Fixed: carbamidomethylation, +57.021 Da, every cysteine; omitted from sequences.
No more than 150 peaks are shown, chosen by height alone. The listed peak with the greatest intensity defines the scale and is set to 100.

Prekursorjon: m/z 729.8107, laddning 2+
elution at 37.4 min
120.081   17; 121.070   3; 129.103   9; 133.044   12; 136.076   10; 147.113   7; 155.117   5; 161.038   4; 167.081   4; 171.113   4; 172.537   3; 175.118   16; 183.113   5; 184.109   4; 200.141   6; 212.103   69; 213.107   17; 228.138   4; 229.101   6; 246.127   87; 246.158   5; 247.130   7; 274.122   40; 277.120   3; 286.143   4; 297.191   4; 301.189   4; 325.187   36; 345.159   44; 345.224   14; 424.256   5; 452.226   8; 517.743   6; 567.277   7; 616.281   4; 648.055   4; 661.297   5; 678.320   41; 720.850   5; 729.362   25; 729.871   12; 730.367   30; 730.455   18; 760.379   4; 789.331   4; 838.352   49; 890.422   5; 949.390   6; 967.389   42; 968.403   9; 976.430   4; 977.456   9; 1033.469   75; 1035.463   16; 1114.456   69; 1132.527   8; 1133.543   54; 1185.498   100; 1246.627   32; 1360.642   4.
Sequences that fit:
* CLAFECPENYR 99%
Modifications: only the fixed ones
Monoisotopic mass: 1457.6068 Da
Bonds covered: 7 of 10
From protein: Fibulin-1 (FBLN1, P23142)
Location: 551-561
Precursor neutral mass: 1457.607 Da
Assigned peaks:
y1 175.118
y3 452.226
y5 678.320
y6 838.352
y7 967.389
y8 1114.456
y9 1185.498
b2 274.122
b3 345.159
y5-NH3 661.297
y7-H2O 949.390
a1 133.044
a2 246.127
internal-FE 277.120
immonium F 120.081
immonium Y 136.076
a2 isotope 247.130

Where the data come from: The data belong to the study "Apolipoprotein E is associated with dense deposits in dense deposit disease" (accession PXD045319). Organism(s): Homo sapiens. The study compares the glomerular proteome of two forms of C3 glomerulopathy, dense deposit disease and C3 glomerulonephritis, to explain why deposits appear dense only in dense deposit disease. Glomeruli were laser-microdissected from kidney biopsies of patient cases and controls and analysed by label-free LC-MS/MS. Recorded for this sample: material: laser-microdissected glomeruli (FFPE kidney biopsy). Proteins were cut into peptides with trypsin.